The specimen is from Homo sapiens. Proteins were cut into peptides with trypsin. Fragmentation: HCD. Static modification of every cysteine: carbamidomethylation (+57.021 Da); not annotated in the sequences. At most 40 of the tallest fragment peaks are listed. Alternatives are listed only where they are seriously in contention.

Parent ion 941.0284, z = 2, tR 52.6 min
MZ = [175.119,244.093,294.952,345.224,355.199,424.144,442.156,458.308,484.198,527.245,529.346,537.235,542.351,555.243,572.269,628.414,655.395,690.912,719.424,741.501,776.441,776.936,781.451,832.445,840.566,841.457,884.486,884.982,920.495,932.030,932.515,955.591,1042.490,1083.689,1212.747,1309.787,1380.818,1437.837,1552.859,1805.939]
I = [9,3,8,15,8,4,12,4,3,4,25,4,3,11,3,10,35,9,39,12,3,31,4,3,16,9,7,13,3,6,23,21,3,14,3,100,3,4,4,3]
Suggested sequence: LSENGAPEKDVLVAIGLR
ID confidence: confident
Runners-up: none close
Chemical formula: C82H141N23O27; Calculated mass: 1880.0367 Da; Intensity explained: 82%; Backbone bonds with an ion: 14 of 17; Source protein: Hyaluronan and proteoglycan link protein 3 (HAPLN3, Q96S86); Position in protein: 91-108; Protein's organism: Homo sapiens; Neutral mass: 1880.042 Da
Assigned peaks: {"1309.787": "y12", "719.424": "y14²⁺", "655.395": "y12²⁺", "529.346": "y5", "932.515": "precursor-NH3²⁺", "955.591": "y9", "840.566": "y8", "345.224": "y3", "1083.689": "y10", "884.982": "y17²⁺ iso1", "741.501": "y7", "555.243": "b6-NH3", "628.414": "y6", "175.119": "y1", "690.912": "y13²⁺", "355.199": "int(PEK)", "884.486": "y17²⁺", "932.030": "precursor-H2O²⁺", "1437.837": "y14", "458.308": "y4", "244.093": "int(EN)", "572.269": "b6", "1380.818": "y13", "776.441": "y15²⁺", "832.445": "y16-NH3²⁺", "484.198": "b5-NH3", "542.351": "y10²⁺"}